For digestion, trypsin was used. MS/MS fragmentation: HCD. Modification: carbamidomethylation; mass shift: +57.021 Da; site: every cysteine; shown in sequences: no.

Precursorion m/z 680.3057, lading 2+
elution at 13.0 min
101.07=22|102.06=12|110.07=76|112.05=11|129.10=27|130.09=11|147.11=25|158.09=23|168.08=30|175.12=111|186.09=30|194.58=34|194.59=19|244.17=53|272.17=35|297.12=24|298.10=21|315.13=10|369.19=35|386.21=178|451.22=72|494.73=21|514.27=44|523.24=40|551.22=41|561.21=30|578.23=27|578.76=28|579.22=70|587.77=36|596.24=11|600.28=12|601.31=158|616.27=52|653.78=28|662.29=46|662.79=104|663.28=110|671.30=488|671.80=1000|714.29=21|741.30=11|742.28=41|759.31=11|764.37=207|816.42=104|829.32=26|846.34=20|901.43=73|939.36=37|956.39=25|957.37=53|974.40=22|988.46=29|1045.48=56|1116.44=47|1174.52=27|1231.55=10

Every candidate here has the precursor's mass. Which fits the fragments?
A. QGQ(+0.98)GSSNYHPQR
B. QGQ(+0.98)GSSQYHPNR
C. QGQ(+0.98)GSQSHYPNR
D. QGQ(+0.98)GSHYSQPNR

Chosen: D (QGQ(+0.98)GSHYSQPNR). The number of matched b and y ions is 13 for A, 15 for B, 15 for C and 21 for D.

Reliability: 99%
Peak identities: y1 = 175.12 | y3 = 386.21 | y4 = 514.27 | y5 = 601.31 | y6 = 764.37 | y7 = 901.43 | y7²⁺ = 451.22 | y8 = 988.46 | y8²⁺ = 494.73 | y9 = 1045.48 | y9²⁺ = 523.24 | y10 = 1174.52 | y10²⁺ = 587.77 | y11 = 1231.55 | y11²⁺ = 616.27 | b2 = 186.09 | b3 = 315.13 | b6 = 596.24 | b7 = 759.31 | b8 = 846.34 | b9 = 974.40 | y3-NH3 = 369.19 | y10-H2O²⁺ = 578.76 | b2-H2O = 168.08 | b3-H2O = 297.12 | b3-NH3 = 298.10 | b6-H2O = 578.23 | b6-NH3 = 579.22 | b7-H2O = 741.30 | b7-NH3 = 742.28 | b8-NH3 = 829.32 | b9-H2O = 956.39 | b9-NH3 = 957.37 | a1 = 101.07 | a2 = 158.09 | parent-H2O²⁺ = 671.30 | parent-NH3²⁺ = 671.80 | Imm-H = 110.07